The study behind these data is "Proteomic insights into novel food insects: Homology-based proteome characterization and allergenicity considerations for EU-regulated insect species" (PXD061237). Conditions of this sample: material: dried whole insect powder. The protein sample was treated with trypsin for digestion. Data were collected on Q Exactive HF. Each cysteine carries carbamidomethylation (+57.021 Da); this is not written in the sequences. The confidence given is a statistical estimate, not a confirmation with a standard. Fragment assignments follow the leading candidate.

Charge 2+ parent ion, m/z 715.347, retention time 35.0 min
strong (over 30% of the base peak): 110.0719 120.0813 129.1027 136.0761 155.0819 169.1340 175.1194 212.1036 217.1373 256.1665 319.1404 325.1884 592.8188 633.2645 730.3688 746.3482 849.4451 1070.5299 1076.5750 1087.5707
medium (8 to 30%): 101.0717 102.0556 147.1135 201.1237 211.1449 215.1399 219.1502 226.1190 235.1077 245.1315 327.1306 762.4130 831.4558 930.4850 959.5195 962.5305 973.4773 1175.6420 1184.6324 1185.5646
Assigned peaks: Imm-Q 101.0717, Imm-E 102.0556, Imm-H 110.0719, Imm-Y 136.0761, a2 217.1373, b2 245.1315, y2 319.1404, internal PNI 325.1884, internal DPN 327.1306, y5 633.2645, y6 746.3482, y8 973.4773, y9 1070.5299, y10 1185.5646
Peptide: IMDPNIIGQEHY
P(correct): 0.99
Modifications: none; Formula: C63H96N16O20S; Calculated monoisotopic mass: 1428.6708 Da; Explained intensity: 36%; Cleavages seen: 6 of 11; Measured neutral mass: 1428.679 Da; Termini: one end was not made by the enzyme; Order not shown by the fragments: I1-M2, N5-I6, G8-E10, H11-Y12